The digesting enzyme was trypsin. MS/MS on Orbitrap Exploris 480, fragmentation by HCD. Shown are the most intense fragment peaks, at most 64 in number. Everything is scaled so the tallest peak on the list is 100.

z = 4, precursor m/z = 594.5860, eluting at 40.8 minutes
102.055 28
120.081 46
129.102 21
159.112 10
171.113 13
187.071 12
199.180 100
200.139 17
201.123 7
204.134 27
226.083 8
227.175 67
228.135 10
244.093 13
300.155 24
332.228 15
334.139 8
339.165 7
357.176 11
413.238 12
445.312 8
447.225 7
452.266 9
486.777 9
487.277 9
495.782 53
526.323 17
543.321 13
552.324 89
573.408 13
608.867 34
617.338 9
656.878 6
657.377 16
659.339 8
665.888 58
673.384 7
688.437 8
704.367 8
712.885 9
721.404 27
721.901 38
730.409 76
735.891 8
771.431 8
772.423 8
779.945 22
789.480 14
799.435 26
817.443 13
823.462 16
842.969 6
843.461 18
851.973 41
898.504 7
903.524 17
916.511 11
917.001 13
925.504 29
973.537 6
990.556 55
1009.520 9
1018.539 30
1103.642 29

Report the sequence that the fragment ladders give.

The precursor, m/z 594.5860 with charge state 4+, has neutral mass 2374.315 Da.

Reading the y ions from the C-terminus, with water plus a proton (19.018) as the start:
y2 204.134: +185.116 = a gap that may be G + K (this step gives no order)
y3 332.228: +128.094 = K
y4 445.312: +113.084 = L/I
y5 573.408: +128.096 = K
y6 688.437: +115.029 = D
y7 789.480: +101.043 = T
y8 903.524: +114.044 = N
y9 990.556: +87.032 = S
y10 1103.642: +113.086 = L/I
Remainder from the last y ion to MH+: 1271.68 = a gap, left open

b series read N-terminus first; origin at a proton (1.007):
b2 227.175: +226.168 = possibly L/I + L/I
b(n) 526.323: +299.148 = a gap that may be L/I + W (this step gives no order)
b(n) 673.384: +147.061 = F
b(n) 730.409: +57.025 = G
b(n) 817.443: +87.034 = S
b(n) 916.511: +99.068 = V

b 916.511 plus y 1103.642 differs from the neutral mass plus two protons by 356.18 = a gap, left open

So far the sequence reads <gap 226.168><gap 299.148>FGSV<gap 356.18>LSNTDKLK<gap 185.116>, with masses in place of the unread parts. L stands for leucine or isoleucine, which have the same mass.

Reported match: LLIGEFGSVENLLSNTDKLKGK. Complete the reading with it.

Gap 226.168 -> LL (226.168)
Gap 299.148 -> IGE (299.148)
Gap 356.18 -> ENL (356.170)
Gap 185.116 -> GK (185.116)
The whole peptide comes to 2374.311 Da, against 2374.315 measured.

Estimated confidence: very strong
Matched peaks:
* 204.134 = y2
* 332.228 = y3
* 445.312 = y4
* 573.408 = y5
* 688.437 = y6
* 789.480 = y7
* 903.524 = y8
* 452.266 = y8++
* 990.556 = y9
* 495.782 = y9++
* 1103.642 = y10
* 552.324 = y10++
* 608.867 = y11++
* 665.888 = y12++
* 487.277 = y13+++
* 779.945 = y14++
* 823.462 = y15++
* 851.973 = y16++
* 925.504 = y17++
* 617.338 = y17+++
* 1018.539 = y19++
* 227.175 = b2
* 526.323 = b5
* 673.384 = b6
* 730.409 = b7
* 817.443 = b8
* 916.511 = b9
* 129.102 = y1-H2O
* 973.537 = y9-NH3
* 486.777 = y9-H2O++
* 543.321 = y10-H2O++
* 656.878 = y12-H2O++
* 657.377 = y12-NH3++
* 721.404 = y13-H2O++
* 721.901 = y13-NH3++
* 771.431 = y14-NH3++
* 842.969 = y16-H2O++
* 843.461 = y16-NH3++
* 917.001 = y17-NH3++
* 1009.520 = y19-H2O++
* 799.435 = b8-H2O
* 898.504 = b9-H2O
* 199.180 = a2
* 171.113 = internal IG
* 187.071 = internal GE
* 200.139 = internal NL-CO
* 201.123 = internal LS
* 226.083 = internal EN-H2O
* 228.135 = internal NL
* 244.093 = internal EN
* 300.155 = internal IGE
* 334.139 = internal GEF
* 339.165 = internal ENL-H2O
* 357.176 = internal ENL
* 413.238 = internal LIGE
* 447.225 = internal IGEF
* 102.055 = immonium E
* 120.081 = immonium F